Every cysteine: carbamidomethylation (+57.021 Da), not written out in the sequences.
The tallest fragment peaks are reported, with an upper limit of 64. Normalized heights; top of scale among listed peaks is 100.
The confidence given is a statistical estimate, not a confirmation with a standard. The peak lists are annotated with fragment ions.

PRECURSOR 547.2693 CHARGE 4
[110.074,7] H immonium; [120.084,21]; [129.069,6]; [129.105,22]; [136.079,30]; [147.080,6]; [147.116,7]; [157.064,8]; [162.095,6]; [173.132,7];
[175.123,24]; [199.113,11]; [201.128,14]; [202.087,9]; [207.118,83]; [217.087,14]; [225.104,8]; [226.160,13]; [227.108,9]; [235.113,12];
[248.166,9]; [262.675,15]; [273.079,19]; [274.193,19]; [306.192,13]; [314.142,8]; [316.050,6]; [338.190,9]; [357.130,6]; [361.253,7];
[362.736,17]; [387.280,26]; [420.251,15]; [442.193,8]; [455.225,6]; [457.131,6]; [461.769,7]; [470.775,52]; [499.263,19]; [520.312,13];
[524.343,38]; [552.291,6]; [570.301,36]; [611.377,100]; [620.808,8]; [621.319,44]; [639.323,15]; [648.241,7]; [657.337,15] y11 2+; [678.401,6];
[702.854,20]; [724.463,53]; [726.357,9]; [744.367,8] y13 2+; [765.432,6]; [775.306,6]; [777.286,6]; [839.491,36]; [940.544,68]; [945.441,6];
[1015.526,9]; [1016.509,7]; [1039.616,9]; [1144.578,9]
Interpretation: [Acetyl]-KPTDGASSSNCVTDISHLVR
Certainty: 50%
Other possibilities: K[Acetyl]PTDGASSSNCVTDISHLVR (5%); other (45%)
The peaks do not settle the modification site.
Observed mass: 2185.048 Da

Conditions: The biological source of the sample is Homo sapiens. The proteins had been digested by trypsin. Fragmented by HCD.